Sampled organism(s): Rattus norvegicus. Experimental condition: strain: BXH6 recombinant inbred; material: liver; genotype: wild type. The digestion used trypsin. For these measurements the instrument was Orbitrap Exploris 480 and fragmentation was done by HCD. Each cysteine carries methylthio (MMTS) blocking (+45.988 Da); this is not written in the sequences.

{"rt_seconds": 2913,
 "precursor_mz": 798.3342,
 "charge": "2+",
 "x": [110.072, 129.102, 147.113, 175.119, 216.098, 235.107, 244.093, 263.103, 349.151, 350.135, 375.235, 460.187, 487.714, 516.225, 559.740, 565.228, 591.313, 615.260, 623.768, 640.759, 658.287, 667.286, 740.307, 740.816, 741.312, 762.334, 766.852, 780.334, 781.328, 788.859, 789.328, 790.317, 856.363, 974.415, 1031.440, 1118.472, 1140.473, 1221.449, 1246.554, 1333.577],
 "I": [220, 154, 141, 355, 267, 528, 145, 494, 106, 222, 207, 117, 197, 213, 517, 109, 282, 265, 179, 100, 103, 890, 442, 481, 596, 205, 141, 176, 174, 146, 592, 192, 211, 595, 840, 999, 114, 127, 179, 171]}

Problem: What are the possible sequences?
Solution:
1. DFSQSGPHCSESIR (prob. 99%)

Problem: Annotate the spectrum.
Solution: 110.072 imm. H, 175.119 y(1), 216.098 int. SQ, 235.107 a(2), 263.103 b(2), 350.135 b(3), 375.235 y(3), 460.187 b(4)-H2O, 487.714 y(8)++, 516.225 y(9)++, 559.740 y(10)++, 565.228 b(5), 591.313 y(5), 615.260 y(11)-NH3++, 623.768 y(11)++, 658.287 y(12)-H2O++, 667.286 y(12)++, 740.307 y(6), 740.816 y(13)++, 741.312 y(13)++ M+1, 789.328 p-H2O++, 856.363 b(8), 974.415 y(8), 1031.440 y(9), 1118.472 y(10), 1333.577 y(12)

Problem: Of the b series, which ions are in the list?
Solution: b2, b3, b5 and b8.

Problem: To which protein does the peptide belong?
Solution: Lysosomal Pro-X carboxypeptidase (Prcp, D4AA31), residues 222 to 235.

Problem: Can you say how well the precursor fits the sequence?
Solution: +2.1 ppm, based on a calculated m/z of 798.3325.